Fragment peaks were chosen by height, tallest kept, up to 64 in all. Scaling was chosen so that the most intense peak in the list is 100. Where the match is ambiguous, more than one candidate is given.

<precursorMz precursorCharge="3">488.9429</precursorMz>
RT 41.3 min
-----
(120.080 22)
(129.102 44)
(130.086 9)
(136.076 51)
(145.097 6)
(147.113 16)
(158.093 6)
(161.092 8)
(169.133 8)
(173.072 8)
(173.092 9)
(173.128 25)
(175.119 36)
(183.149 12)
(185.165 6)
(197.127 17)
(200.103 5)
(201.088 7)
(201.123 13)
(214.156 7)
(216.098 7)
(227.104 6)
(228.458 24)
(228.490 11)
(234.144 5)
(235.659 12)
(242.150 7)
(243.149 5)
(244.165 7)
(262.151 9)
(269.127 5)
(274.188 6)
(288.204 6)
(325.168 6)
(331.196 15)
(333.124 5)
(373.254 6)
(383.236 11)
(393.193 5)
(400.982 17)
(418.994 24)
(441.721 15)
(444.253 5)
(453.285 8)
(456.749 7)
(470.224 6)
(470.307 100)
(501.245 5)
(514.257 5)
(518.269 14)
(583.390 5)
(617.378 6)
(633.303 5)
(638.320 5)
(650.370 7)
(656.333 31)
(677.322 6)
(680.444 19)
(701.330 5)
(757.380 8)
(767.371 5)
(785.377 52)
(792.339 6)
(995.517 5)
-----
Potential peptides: {"TVRSPDEPLPVVR": "secure"}
Theoretical neutral mass: 1463.8096 Da; Matched intensity: 48%; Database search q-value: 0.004; Taxon: Homo sapiens; Residues whose order the peaks leave open: T1-V2, R3-S4, P5-D6
Fragment assignments:
-----
(120.080 22) unassigned
(129.102 44) unassigned
(130.086 9) unassigned
(136.076 51) unassigned
(145.097 6) unassigned
(147.113 16) unassigned
(158.093 6) y1-17
(161.092 8) unassigned
(169.133 8) int. PV-28
(173.072 8) unassigned
(173.092 9) unassigned
(173.128 25) a2
(175.119 36) y1
(183.149 12) unassigned
(185.165 6) unassigned
(197.127 17) int. PV
(200.103 5) unassigned
(201.088 7) unassigned
(201.123 13) b2
(214.156 7) unassigned
(216.098 7) unassigned
(227.104 6) int. EP
(228.458 24) unassigned
(228.490 11) unassigned
(234.144 5) unassigned
(235.659 12) y4^2
(242.150 7) unassigned
(243.149 5) unassigned
(244.165 7) unassigned
(262.151 9) b5-18^2
(269.127 5) unassigned
(274.188 6) y2
(288.204 6) unassigned
(325.168 6) unassigned
(331.196 15) unassigned
(333.124 5) unassigned
(373.254 6) y3
(383.236 11) unassigned
(393.193 5) b7^2
(400.982 17) unassigned
(418.994 24) unassigned
(441.721 15) b8^2
(444.253 5) b4
(453.285 8) y4-17
(456.749 7) unassigned
(470.224 6) unassigned
(470.307 100) y4
(501.245 5) unassigned
(514.257 5) unassigned
(518.269 14) unassigned
(583.390 5) y5
(617.378 6) unassigned
(633.303 5) unassigned
(638.320 5) b6-18
(650.370 7) unassigned
(656.333 31) b6
(677.322 6) unassigned
(680.444 19) y6
(701.330 5) unassigned
(757.380 8) a7
(767.371 5) b7-18
(785.377 52) b7
(792.339 6) unassigned
(995.517 5) b9
-----

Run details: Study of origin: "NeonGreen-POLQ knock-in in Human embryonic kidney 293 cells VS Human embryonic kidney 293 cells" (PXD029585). Material from Homo sapiens was analysed. Conditions of this sample: strain: HEK-293T; material: nuclear extract; extract: mNeonGreen-Trap immunoprecipitation. Enzyme used for proteolysis: trypsin. Measured on Orbitrap Exploris 480 (HCD).